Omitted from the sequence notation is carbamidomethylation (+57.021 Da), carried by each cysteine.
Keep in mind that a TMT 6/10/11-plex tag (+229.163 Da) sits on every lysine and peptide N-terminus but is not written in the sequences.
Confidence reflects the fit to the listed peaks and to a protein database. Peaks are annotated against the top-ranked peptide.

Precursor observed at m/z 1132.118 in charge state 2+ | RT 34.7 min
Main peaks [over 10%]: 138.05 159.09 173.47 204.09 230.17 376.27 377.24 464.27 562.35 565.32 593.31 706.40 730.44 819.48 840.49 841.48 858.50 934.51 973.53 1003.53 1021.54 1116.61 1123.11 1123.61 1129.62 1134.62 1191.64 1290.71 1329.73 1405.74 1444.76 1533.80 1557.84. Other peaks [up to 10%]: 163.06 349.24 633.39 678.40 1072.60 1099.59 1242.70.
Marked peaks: 159.09 (imm W), 230.17 (tag ion), 349.24 (a1), 376.27 (y1), 377.24 (b1), 464.27 (b2), 562.35 (y2), 565.32 (y8++), 593.31 (b3), 633.39 (y3), 678.40 (a4), 706.40 (b4), 730.44 (y4), 819.48 (b5), 841.48 (y5-NH3), 858.50 (y5), 934.51 (b6), 973.53 (y6), 1003.53 (b7-H2O), 1021.54 (b7), 1072.60 (y7), 1116.61 (b8-H2O), 1123.11 (precursor-H2O++), 1123.61 (precursor-NH3++), 1129.62 (y8), 1134.62 (b8), 1191.64 (b9), 1242.70 (y9), 1290.71 (b10), 1329.73 (y10), 1405.74 (b11), 1444.76 (y11), 1533.80 (b12), 1557.84 (y12)
Peptide: FSEILDSIGVDQPAWK - confident
Modified residues: only the fixed ones; Chemical formula: C99[13C]8H165N21[15N]2O30; Theoretical neutral mass: 2262.2302 Da; Share of listed intensity explained: 94%; Backbone bonds with an ion: 15 of 15; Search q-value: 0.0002; Organism: Chaetomium thermophilum; Observed mass: 2262.221 Da; Order not fixed by the main ion series: none

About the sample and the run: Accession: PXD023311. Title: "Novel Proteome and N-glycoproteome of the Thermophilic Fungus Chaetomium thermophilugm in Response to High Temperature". organism=Thermochaetoides thermophila. Experimental condition: strain: CGMCC 3.17990; material: mycelium; medium: CCM medium; time: 3 days growth; temperature: 30, 50 and 55 °C mixed in one TMT set; fraction: 10. Digestion: trypsin. Instrument: Q Exactive Plus; fragmentation: HCD.